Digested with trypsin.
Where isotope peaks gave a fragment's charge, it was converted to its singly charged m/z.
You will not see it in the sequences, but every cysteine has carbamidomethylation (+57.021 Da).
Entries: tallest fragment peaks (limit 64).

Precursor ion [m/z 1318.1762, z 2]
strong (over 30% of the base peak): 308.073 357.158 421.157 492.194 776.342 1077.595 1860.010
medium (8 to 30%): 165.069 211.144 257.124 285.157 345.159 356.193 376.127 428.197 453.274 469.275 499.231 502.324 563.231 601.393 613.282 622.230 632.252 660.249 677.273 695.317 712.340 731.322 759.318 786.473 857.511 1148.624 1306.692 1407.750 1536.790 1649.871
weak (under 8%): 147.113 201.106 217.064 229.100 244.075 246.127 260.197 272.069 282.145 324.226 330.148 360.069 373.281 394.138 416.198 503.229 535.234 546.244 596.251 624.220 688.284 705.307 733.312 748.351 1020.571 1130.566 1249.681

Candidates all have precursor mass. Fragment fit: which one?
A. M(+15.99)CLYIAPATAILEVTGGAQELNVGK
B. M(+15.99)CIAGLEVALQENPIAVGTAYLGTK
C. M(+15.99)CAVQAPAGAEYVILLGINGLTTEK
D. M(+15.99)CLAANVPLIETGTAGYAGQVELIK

M(+15.99)CLAANVPLIETGTAGYAGQVELIK, labeled D. Ion types: b and y; matched: 3 for A, 4 for B, 3 for C and 22 for D.

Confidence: 0.99
Peak annotations: 147.113 -> y1, 260.197 -> y2, 373.281 -> y3, 502.324 -> y4, 601.393 -> y5, 786.473 -> y7, 857.511 -> y8, 1020.571 -> y9, 1077.595 -> y10, 1148.624 -> y11, 1249.681 -> y12, 1306.692 -> y13, 1407.750 -> y14, 1536.790 -> y15, 1649.871 -> y16, 1860.010 -> y18, 308.073 -> b2, 421.157 -> b3, 492.194 -> b4, 563.231 -> b5, 677.273 -> b6, 776.342 -> b7, 244.075 -> b2-64, 357.158 -> b3-64, 428.197 -> b4-64, 499.231 -> b5-64, 660.249 -> b6-17, 712.340 -> b7-64, 759.318 -> b7-17, 535.234 -> a5, 748.351 -> a7, 211.144 -> internal PL, 257.124 -> internal AAN, 285.157 -> internal ANV, 324.226 -> internal PLI, 345.159 -> internal CLA, 356.193 -> internal AANV, 416.198 -> internal CLAA, 453.274 -> internal PLIE